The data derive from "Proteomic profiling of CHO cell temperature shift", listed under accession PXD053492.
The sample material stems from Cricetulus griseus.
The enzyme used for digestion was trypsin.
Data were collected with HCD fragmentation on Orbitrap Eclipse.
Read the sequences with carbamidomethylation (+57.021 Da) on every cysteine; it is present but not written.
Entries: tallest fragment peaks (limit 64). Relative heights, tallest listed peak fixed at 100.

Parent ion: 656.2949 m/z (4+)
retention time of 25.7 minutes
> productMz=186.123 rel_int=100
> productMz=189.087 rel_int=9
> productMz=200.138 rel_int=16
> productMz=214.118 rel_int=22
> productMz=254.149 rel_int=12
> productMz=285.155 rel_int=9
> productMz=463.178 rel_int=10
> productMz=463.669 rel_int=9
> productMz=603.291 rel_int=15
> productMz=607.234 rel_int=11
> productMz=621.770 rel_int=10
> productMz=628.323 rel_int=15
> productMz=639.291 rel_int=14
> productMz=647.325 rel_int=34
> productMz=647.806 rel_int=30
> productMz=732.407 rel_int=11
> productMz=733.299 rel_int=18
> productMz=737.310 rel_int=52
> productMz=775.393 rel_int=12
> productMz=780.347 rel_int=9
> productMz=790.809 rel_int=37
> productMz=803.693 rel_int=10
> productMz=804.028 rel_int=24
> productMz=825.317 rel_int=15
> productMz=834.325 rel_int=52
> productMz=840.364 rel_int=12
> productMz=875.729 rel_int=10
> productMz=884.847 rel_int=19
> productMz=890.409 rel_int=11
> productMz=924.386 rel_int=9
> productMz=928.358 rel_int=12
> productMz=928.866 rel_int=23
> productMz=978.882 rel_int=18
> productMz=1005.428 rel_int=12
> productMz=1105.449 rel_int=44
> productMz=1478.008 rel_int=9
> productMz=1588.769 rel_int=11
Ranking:
1. NVAKPGVTSTSDSEDEDDQEGGEKK, 0.99
Monoisotopic mass: 2621.1576 Da
Error: -2.7 ppm
Share of listed intensity explained: 76%
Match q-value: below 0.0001
Protein: PC4 and SFRS1-interacting protein (Psip1, A0A061IJB5)
Residues: 262-286
Protein's organism: Cricetulus griseus
Stretches of unproven order: N1-V2, P5-V7, S13-E16, E20-K25
What each peak is: 186.123: a2 | 189.087: int TS | 200.138: int AK | 214.118: b2 | 254.149: int PGV | 285.155: b3 | 647.325: y6 | 733.299: y13^2+ | 737.310: y21^3+ | 775.393: y7 | 790.809: y14^2+ | 803.693: y23^3+ | 804.028: y23^3+ isotope | 825.317: y15-H2O^2+ | 834.325: y15^2+ | 884.847: y16^2+ | 890.409: y8 | 924.386: b18^2+ | 928.358: y17^2+ | 928.866: y17^2+ isotope | 978.882: y18^2+ | 1005.428: y9 | 1105.449: y21^2+